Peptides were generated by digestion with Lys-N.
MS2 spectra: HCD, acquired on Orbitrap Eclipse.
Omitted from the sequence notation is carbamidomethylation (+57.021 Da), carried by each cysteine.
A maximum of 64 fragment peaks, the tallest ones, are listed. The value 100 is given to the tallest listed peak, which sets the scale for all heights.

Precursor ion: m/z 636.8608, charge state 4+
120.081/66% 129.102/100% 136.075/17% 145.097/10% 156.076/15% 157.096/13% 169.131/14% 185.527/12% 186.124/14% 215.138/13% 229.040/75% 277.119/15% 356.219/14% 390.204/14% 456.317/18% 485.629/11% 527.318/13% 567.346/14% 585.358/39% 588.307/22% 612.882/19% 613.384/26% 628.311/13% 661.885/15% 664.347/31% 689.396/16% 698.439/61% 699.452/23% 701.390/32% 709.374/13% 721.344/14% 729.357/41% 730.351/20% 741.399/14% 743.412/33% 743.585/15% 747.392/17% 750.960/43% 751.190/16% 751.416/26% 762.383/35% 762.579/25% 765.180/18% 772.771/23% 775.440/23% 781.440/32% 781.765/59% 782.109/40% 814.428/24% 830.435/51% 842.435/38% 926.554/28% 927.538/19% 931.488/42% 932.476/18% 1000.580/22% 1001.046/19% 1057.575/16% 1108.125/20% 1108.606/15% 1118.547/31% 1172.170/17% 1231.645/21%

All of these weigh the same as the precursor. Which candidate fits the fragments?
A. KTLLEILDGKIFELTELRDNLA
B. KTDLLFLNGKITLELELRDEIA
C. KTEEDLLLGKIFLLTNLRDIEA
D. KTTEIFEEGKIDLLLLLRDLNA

A fits best. The matched b and y ions number 11 for A, 2 for B, 2 for C and 3 for D.

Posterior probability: 99%
Fragment ions: 588.307: y5, 701.390: y6, 830.435: y7, 931.488: y8, 781.440: y13++, 456.317: b4, 585.358: b5, 698.439: b6, 926.554: b8, 612.882: b11++, 743.412: b19+++, 567.346: b5-H2O, 356.219: internal LLE, 390.204: internal IFE, 120.081: imm. F, 613.384: b11++ isotope